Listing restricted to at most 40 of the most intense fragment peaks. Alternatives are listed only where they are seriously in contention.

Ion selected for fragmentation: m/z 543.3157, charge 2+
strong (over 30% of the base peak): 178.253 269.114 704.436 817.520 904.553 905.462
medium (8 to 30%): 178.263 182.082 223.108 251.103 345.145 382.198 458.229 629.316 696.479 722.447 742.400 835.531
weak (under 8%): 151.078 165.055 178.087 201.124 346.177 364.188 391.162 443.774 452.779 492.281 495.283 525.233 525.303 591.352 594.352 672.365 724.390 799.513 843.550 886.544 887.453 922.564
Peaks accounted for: b7 817.52, b8 904.55, y2 269.11, b6 704.44, y1 182.08, y7 835.53, y3 382.20, b2 251.10, a2 223.11, y6 722.45, b5 591.35, b8-H2O 886.54, b8^2 452.78, b4 492.28, b3-H2O 346.18, y8 922.56, y5 594.35, internal SL 201.12, y4 495.28, b3 364.19, b8-H2O^2 443.77, b7-H2O 799.51
Candidate: YSLKVLLSY
Certainty: 99%
Close rivals: none
Precursor mass error: -0.0 ppm; Share of listed intensity explained: 67%; Source protein: Carnitine O-palmitoyltransferase 1, liver isoform (CPT1A, P50416); Protein positions: 124-132; Organism: Homo sapiens; Neutral mass: 1084.617 Da; Order taken from the database: none
Probable second peptide in the scan: EVGETLLYY, 2+, precursor 543.77. Ions: y2 345.15, y3 458.23, b6 629.32, y5 672.37, b7 742.40, b8 905.46

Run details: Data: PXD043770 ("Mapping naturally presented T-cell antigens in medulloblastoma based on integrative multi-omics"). Organism(s): Homo sapiens. Sample details: material: brain tumor tissue; clinical group: medulloblastoma; extract: HLA class I immunoprecipitation (W6/32). Protease: none. For these measurements the instrument was Orbitrap Fusion Lumos and fragmentation was done by CID.